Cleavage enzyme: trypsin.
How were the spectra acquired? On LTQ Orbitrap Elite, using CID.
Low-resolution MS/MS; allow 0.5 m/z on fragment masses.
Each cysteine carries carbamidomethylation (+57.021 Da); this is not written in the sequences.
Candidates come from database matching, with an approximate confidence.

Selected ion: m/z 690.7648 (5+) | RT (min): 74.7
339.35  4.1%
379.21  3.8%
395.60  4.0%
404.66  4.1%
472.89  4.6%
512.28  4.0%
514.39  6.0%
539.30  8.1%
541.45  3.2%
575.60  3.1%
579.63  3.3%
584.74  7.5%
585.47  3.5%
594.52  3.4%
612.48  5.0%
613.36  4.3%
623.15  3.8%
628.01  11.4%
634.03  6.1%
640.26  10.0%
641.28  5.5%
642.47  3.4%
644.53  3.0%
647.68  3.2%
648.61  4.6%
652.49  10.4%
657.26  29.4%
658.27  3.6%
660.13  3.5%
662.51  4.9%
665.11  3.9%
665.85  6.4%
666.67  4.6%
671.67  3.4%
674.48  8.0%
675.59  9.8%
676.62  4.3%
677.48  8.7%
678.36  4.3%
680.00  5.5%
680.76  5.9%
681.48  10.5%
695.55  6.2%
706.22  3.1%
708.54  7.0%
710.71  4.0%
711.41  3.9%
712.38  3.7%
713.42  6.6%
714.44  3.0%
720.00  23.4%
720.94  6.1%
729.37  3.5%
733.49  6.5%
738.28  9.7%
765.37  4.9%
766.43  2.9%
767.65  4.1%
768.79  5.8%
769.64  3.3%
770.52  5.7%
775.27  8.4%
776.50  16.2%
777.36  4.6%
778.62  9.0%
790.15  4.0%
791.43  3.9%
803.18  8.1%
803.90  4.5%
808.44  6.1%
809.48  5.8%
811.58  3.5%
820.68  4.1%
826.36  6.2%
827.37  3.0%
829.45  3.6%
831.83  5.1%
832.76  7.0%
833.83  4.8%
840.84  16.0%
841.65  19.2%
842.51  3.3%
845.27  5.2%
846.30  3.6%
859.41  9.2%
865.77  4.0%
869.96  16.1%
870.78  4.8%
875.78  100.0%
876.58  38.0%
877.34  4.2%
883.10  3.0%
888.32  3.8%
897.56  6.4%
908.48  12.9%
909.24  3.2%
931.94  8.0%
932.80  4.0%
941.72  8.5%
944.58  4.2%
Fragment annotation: {"y3+ +FGR": 379.21, "y4+ +C": 539.30, "y5+ +T": 640.26, "y6+ +A": 711.41, "y12++": 720.00, "y13++ +I": 776.50, "y23+++": 875.78, "b5+": 612.48, "b6+ +T": 713.42, "y5+ isotope": 641.28, "b6+ isotope": 714.44}
Top candidate: QLLEQTLPAIKHGNILEIAQRENEATCFGR (almost certain, 99%)
Mods: only the fixed ones
Elemental formula: C149H245N45O47S
Calculated monoisotopic mass: 3448.7885 Da
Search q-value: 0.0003
Stretches of unproven order: Q1-Q5, P8-E17, A19-E24, F28-R30